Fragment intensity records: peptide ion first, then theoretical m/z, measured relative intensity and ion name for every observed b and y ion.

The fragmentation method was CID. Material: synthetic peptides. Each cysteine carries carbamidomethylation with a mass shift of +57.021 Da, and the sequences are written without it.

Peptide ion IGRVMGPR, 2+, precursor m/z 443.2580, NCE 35
171.113 ... 60 "b2", 175.119 ... 260 "y1"
213.645 ... 50 "b4²⁺", 230.620 ... 20 "y4²⁺"
272.172 ... 120 "y2", 279.165 ... 20 "b5²⁺"
307.676 ... 10 "b6²⁺", 327.214 ... 430 "b3"
329.193 ... 490 "y3", 356.202 ... 30 "b7²⁺"
358.205 ... 230 "y6²⁺", 386.716 ... 260 "y7²⁺"
426.282 ... 839 "b4", 460.234 ... 539 "y4"
557.323 ... 490 "b5", 559.302 ... 999 "y5"
614.344 ... 639 "b6", 711.397 ... 300 "b7"
772.425 ... 20 "y7"

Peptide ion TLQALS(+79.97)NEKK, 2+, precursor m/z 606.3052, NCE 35
215.139 ... 539 "b2", 275.208 ... 759 "y2"
343.198 ... 490 "b3", 399.691 ... 80 "y6²⁺"
404.250 ... 230 "y3", 414.235 ... 599 "b4"
435.210 ... 40 "y7²⁺", 499.239 ... 679 "y8²⁺"
518.293 ... 559 "y4", 527.319 ... 390 "b5"
533.252 ... 50 "b9²⁺", 555.781 ... 240 "y9²⁺"
685.292 ... 999 "y5", 694.317 ... 40 "b6"
798.376 ... 350 "y6", 808.360 ... 30 "b7"
869.413 ... 749 "y7", 937.403 ... 480 "b8"
997.471 ... 90 "y8", 1065.498 ... 280 "b9"

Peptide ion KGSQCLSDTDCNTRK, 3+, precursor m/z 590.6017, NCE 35
281.126 ... 10 "b5²⁺", 339.671 ... 330 "y5²⁺"
381.184 ... 20 "b7²⁺", 397.185 ... 50 "y6²⁺"
401.214 ... 20 "b4", 404.262 ... 50 "y3"
438.698 ... 60 "b8²⁺", 447.709 ... 460 "y7²⁺"
489.221 ... 30 "b9²⁺", 505.222 ... 50 "y8²⁺"
518.305 ... 90 "y4", 546.735 ... 20 "b10²⁺"
548.738 ... 80 "y9²⁺", 561.245 ... 70 "b5"
605.280 ... 40 "y10²⁺", 626.750 ... 10 "b11²⁺"
674.329 ... 100 "b6", 678.335 ... 130 "y5"
685.295 ... 100 "y11²⁺", 749.325 ... 40 "y12²⁺"
761.361 ... 50 "b7", 792.841 ... 70 "y13²⁺"
793.362 ... 190 "y6", 812.346 ... 250 "b14²⁺"
821.351 ... 999 "y14²⁺", 876.388 ... 320 "b8"
894.410 ... 80 "y7", 977.436 ... 20 "b9"
1009.437 ... 20 "y8", 1092.463 ... 140 "b10"
1096.469 ... 40 "y9"

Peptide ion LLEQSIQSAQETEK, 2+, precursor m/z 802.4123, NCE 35
227.175 ... 10 "b2", 276.155 ... 30 "y2"
356.218 ... 60 "b3", 377.203 ... 130 "y3"
484.277 ... 90 "b4", 506.246 ... 200 "y4"
571.309 ... 110 "b5", 624.807 ... 50 "y11²⁺"
634.304 ... 300 "y5", 684.393 ... 220 "b6"
689.328 ... 230 "y12²⁺", 705.341 ... 290 "y6"
745.870 ... 40 "y13²⁺", 792.373 ... 809 "y7"
812.451 ... 90 "b7", 899.483 ... 80 "b8"
920.432 ... 999 "y8", 970.520 ... 100 "b9"
1033.516 ... 330 "y9", 1098.579 ... 110 "b10"
1120.548 ... 440 "y10", 1227.622 ... 100 "b11"
1248.607 ... 170 "y11", 1328.669 ... 40 "b12"
1377.649 ... 90 "y12", 1457.712 ... 50 "b13"